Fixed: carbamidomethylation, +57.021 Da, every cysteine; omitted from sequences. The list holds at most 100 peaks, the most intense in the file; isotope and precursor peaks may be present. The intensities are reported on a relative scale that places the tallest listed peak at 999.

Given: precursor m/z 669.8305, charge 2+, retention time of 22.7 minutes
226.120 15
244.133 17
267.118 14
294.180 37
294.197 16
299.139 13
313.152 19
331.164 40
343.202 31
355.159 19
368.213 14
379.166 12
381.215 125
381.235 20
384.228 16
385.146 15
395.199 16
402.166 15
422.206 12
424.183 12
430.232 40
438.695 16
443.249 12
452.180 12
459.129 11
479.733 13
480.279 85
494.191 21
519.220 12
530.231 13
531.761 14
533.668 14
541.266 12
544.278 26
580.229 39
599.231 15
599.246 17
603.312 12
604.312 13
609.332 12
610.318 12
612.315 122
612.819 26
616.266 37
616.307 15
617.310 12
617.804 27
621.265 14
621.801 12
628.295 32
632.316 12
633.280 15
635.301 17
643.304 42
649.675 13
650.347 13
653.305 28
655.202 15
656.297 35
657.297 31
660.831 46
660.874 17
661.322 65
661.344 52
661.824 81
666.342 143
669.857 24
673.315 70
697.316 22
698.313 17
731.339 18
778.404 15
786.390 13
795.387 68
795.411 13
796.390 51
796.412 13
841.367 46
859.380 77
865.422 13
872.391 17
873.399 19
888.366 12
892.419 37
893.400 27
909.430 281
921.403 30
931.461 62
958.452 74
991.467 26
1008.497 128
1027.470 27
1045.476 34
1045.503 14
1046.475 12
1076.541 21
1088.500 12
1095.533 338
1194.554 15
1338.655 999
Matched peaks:
ion	m/z
y2 +FK	294.180
y3 +S	381.215
y4 +V	480.279
y5 +E	609.332
y6 +G	666.342
y7 +E	795.387
y8 +N	909.430
y9 +V	1008.497
y10 +S	1095.533
y11^2 +K	612.315
b2 +DK	244.133
b3 +S	331.164
b4 +V	430.232
b5 +N	544.278
b6 +E	673.315
b8 +GE	859.380
b9 +V	958.452
b9^2	479.733
b10 +S	1045.476
y8-17	892.419
y9-17	991.467
y11-18^2	603.312
b2-18	226.120
b3-18	313.152
b6-17	656.297
b8-18	841.367
b10-18	1027.470
precursor-18^2	660.831
precursor-17^2	661.322
precursor	1338.655
y11^2 iso1	612.819
b6-17 iso1	657.297
precursor-17^2 iso1	661.824
y7 iso1	796.390
b10 iso1	1046.475
Proposed peptide: DKSVNEGEVSFK
Match confidence: 99%
PTMs: none
Error: +0.1 ppm
Matched intensity: 73%
Backbone bonds with an ion: 10 of 11
Residues whose order the peaks leave open: F11-K12

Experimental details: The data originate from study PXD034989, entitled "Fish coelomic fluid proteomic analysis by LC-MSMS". Enzyme: trypsin. For these measurements the instrument was timsTOF Pro.